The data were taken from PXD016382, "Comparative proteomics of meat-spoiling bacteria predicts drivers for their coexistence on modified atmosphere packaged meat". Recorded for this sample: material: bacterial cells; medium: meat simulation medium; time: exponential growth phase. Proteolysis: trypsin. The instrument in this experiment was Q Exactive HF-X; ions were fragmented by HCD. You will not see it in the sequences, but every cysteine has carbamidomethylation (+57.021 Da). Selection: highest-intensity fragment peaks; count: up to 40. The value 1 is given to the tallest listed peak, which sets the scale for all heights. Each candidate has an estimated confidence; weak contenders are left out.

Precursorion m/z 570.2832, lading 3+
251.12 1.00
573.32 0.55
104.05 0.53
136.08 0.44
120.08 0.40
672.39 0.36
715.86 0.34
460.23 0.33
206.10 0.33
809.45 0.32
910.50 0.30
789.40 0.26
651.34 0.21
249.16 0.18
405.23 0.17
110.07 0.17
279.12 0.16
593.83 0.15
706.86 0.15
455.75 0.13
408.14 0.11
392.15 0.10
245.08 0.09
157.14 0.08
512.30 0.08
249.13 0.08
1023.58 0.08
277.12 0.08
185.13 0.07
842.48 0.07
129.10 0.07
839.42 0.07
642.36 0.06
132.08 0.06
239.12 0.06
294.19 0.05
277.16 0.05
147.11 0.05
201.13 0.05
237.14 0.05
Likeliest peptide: MFEDYLTHVIGNNR, probability 99%
Modifications: none
Chemical formula: C75H113N21O23S
Monoisotopic mass: 1707.8039 Da
Cleavages seen: 10 of 13
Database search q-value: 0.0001
Protein match: Septation ring formation regulator EzrA (ezrA, A0AAW9JUH8)
Order not shown by the fragments: G11-R14
Assigned peaks:
- y(4), 460.23
- y(5), 573.32
- y(6), 672.39
- y(7), 809.45
- y(7)^2, 405.23
- y(8), 910.50
- y(8)^2, 455.75
- y(9), 1023.58
- y(9)^2, 512.30
- y(10)^2, 593.83
- y(11)^2, 651.34
- y(12)^2, 715.86
- y(13)^2, 789.40
- b(2), 279.12
- y(12)-H2O^2, 706.86
- a(2), 251.12
- int. HV, 237.14
- int. TH, 239.12
- int. ED, 245.08
- int. FE-CO, 249.13
- int. YL-CO, 249.16
- int. FE, 277.12
- int. YL, 277.16
- int. EDY, 408.14
- M immonium, 104.05
- H immonium, 110.07
- F immonium, 120.08
- Y immonium, 136.08